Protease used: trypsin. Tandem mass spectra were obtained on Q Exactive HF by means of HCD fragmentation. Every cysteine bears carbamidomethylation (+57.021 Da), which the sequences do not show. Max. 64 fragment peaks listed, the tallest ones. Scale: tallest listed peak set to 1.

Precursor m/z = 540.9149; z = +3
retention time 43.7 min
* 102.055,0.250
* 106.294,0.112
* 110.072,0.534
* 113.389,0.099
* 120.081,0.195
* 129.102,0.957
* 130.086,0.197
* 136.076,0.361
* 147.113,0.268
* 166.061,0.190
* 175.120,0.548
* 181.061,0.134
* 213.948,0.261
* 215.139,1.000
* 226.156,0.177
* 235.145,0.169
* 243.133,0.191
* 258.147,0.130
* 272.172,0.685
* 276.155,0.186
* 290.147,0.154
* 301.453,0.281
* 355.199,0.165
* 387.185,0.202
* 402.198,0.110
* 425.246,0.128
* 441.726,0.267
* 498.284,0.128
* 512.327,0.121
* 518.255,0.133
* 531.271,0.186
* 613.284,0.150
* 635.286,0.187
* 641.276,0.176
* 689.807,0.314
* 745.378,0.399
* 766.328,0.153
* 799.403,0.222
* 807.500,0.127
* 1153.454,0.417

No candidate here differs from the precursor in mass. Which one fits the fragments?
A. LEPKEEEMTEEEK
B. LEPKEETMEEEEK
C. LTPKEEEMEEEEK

Answer: A

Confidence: 99%
Matched peaks:
* 102.055 = imm. E
* 129.102 = y1-18
* 130.086 = y1-17
* 147.113 = y1
* 215.139 = a2
* 243.133 = b2
* 258.147 = y2-18
* 276.155 = y2
* 355.199 = int EPK
* 387.185 = y3-18
* 613.284 = int PKEEE
* 635.286 = y5
* 641.276 = y10^2+
* 689.807 = y11^2+
* 766.328 = y6
* 1153.454 = y9